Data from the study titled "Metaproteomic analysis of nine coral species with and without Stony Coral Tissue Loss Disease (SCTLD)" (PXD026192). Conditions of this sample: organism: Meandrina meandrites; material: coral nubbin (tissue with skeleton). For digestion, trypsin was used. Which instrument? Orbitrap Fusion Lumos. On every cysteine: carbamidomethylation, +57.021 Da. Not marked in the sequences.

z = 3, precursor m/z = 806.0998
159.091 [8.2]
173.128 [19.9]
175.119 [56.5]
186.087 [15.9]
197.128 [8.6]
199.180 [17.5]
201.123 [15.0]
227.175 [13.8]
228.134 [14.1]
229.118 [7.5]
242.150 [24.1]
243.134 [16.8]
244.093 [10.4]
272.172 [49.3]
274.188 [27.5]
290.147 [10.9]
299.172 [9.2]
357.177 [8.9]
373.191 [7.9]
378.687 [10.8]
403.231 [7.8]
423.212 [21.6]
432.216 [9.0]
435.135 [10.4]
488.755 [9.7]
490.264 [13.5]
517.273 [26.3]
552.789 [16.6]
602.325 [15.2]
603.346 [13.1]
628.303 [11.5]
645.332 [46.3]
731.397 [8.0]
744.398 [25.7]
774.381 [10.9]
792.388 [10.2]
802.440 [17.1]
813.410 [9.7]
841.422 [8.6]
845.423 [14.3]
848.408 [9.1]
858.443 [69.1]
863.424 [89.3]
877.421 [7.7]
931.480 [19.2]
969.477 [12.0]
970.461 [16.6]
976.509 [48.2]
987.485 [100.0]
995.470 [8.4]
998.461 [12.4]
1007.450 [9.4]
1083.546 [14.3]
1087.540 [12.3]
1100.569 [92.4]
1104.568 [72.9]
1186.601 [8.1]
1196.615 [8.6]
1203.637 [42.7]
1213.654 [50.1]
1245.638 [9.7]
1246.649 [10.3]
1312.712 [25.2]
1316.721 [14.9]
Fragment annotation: 175.119 y1 | 199.180 internal-LI-CO | 201.123 internal-LD-CO | 227.175 internal-LI | 228.134 internal-QV | 229.118 internal-LD | 242.150 internal-IQ | 243.134 internal-IE | 244.093 internal-EN | 290.147 y2 | 357.177 internal-IEN | 373.191 b3-H2O | 403.231 y3 | 423.212 b8-H2O²⁺ | 432.216 b8²⁺ | 488.755 b9²⁺ | 490.264 b4 | 517.273 y4 | 552.789 b10²⁺ | 602.325 b11²⁺ | 628.303 y5-NH3 | 645.332 y5 | 744.398 y6 | 774.381 b7-H2O | 792.388 b7 | 841.422 y7-NH3 | 858.443 y7 | 863.424 b8 | 969.477 y8-H2O | 970.461 y8-NH3 | 976.509 b9 | 987.485 y8 | 1083.546 y9-NH3 | 1087.540 b10-NH3 | 1100.569 y9 | 1104.568 b10 | 1186.601 b11-NH3 | 1196.615 y10-NH3 | 1203.637 b11 | 1213.654 y10 | 1312.712 y11 | 1316.721 b12
Putative peptide: KFDVNTSAIQVLIENVQNLDR, probability 99%
Monoisotopic mass: 2415.2758 Da | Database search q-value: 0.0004 | Measured neutral mass: 2415.278 Da